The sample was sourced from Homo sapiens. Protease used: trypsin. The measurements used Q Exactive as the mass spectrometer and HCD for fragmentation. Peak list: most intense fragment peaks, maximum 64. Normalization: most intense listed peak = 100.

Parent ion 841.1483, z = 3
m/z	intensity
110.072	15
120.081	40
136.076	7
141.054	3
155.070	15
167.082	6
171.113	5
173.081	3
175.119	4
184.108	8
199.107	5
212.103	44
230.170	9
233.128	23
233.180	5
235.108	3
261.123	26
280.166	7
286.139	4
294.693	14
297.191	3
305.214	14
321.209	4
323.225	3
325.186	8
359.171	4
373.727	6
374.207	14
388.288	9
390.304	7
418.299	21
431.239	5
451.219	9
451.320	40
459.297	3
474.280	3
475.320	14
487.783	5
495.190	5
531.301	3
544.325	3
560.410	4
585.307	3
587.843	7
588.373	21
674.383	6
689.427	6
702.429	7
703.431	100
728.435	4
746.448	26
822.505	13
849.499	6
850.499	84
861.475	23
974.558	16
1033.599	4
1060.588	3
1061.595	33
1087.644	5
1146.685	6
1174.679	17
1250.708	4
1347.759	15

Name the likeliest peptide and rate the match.
[+304.2071]-LGLDFPNLPYLIDGTHK[+304.2071] (prob. 99%)

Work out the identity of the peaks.
immonium H = 110.072 | immonium F = 120.081 | immonium Y = 136.076 | internal GL = 171.113 | internal PN-CO = 184.108 | internal PN = 212.103 | internal PY-CO = 233.128 | internal PY = 261.123 | internal GLD = 286.139 | y2^2 = 294.693 | intact tag = 305.214 | internal PNL = 325.186 | internal FPN = 359.171 | y4^2 = 373.727 | internal LPY = 374.207 | a1 = 390.304 | b1 = 418.299 | y5^2 = 431.239 | y1 = 451.320 | b2 = 475.320 | y6^2 = 487.783 | y7^2 = 544.325 | a3 = 560.410 | internal PNLPY = 585.307 | y2 = 588.373 | y9^2 = 674.383 | y3 = 689.427 | b4 = 703.431 | y4-H2O = 728.435 | y4 = 746.448 | a5 = 822.505 | b5 = 850.499 | y5 = 861.475 | y6 = 974.558 | a7 = 1033.599 | b7 = 1061.595 | y7 = 1087.644 | a8 = 1146.685 | b8 = 1174.679 | y8 = 1250.708 | y9 = 1347.759

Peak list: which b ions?
b1, b2, b4, b5, b7 and b8.

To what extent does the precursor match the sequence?
Error in ppm: -0.3 (calculated m/z 841.1485).